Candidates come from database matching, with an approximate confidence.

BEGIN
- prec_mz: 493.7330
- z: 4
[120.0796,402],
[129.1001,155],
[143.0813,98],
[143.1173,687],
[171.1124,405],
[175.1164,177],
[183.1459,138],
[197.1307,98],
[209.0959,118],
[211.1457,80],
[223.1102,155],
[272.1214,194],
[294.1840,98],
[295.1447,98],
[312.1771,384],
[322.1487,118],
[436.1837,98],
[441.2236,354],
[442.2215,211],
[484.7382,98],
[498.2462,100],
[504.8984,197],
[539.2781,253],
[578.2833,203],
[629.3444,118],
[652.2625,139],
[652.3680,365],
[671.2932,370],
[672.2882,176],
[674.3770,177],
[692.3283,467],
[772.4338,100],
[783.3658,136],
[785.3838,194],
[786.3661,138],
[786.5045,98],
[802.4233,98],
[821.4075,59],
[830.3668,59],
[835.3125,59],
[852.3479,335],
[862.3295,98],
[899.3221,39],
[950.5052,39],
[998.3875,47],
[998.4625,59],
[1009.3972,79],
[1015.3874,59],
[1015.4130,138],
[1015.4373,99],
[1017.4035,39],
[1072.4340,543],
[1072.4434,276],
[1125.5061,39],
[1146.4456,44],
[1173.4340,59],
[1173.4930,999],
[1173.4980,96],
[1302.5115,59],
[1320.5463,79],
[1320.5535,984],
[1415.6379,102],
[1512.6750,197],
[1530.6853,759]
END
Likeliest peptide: GIAAEPLFTGYC(+57.02)NHEHR
Confidence in the match: near certain
Competing matches: none close
Modifications: carbamidomethylation on C12
Molecular formula: C86H126N26O26S
Calculated mass: 1970.9057 Da
Error: -1.4 ppm
Matched intensity: 67%
Bonds covered: 14 of 16
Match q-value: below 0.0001
Protein match: Beta-hexosaminidase subunit beta (HEXB, Q29548)
Species: Sus scrofa
Precursor neutral mass: 1970.903 Da
Explained peaks: 120.0796: imm. F, 143.0813: int. AA, 143.1173: a2, 171.1124: b2, 175.1164: y1, 211.1457: int. PL, 272.1214: int. AAE, 312.1771: y2, 441.2236: y3, 442.2215: b5, 539.2781: b6, 578.2833: y4, 652.2625: y10-NH3(2+), 652.3680: b7, 692.3283: y5, 830.3668: y13(2+), 835.3125: y6-NH3, 852.3479: y6, 998.3875: y7-NH3, 1015.4130: y7, 1072.4340: y8, 1173.4930: y9, 1320.5535: y10, 1415.6379: y11-H2O, 1512.6750: y12-H2O, 1530.6853: y12

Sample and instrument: The sample derives from Sus scrofa domesticus. Conditions of this sample: material: spermatozoa. Enzyme: trypsin. Analysis was carried out on TripleTOF 5600.